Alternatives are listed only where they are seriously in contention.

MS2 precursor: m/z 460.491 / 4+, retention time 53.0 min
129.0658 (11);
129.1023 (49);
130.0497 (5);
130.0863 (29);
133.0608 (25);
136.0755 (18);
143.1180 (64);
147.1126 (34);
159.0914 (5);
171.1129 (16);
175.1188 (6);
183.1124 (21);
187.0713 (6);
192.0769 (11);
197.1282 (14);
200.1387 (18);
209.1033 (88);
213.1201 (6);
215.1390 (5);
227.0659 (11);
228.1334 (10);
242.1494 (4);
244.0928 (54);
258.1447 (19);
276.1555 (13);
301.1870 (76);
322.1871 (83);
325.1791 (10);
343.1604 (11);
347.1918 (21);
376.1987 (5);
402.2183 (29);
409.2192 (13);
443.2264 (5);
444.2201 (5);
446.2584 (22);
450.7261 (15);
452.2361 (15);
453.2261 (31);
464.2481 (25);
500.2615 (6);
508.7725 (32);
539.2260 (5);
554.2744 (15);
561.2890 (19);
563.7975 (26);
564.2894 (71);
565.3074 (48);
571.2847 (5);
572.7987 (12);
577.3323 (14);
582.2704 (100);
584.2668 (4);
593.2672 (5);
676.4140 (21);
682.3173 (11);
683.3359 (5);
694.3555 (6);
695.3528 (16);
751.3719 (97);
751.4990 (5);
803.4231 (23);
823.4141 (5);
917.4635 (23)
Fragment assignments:
mz,ion
147.11,y1 +K
276.16,y2 +E
347.19,y3 +A
446.26,y4 +V
561.29,y5 +D
803.42,y8 +GGK
402.22,y8(2+)
917.46,y9 +N
508.77,y10(2+) +V
572.80,y11(2+) +Q
209.10,b2 +AH
322.19,b3 +I
453.23,b4 +M
582.27,b5 +E
695.35,b6 +I
823.41,b7 +Q
129.10,y1-H2O
130.09,y1-NH3
258.14,y2-H2O
450.73,y9-NH3(2+)
500.26,y10-NH3(2+)
563.80,y11-H2O(2+)
564.29,y11-NH3(2+)
554.27,a5
143.12,int(VA-CO)
171.11,int(VA)
200.14,int(QV-CO)
228.13,int(QV)
242.15,int(IQ)
Peptide: AHIMEIQVNGGKDVAEK (prob. 0.99)
Monoisotopic mass: 1837.9356 Da
Share of listed intensity explained: 60%
Cleavages seen: 13 of 16
Order not fixed by the main ion series: A1-H2, G10-K12

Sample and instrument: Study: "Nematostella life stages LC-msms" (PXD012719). This sample is of Nematostella vectensis origin. Protein digestion was performed with trypsin. Note that the data were acquired on Q Exactive with HCD fragmentation.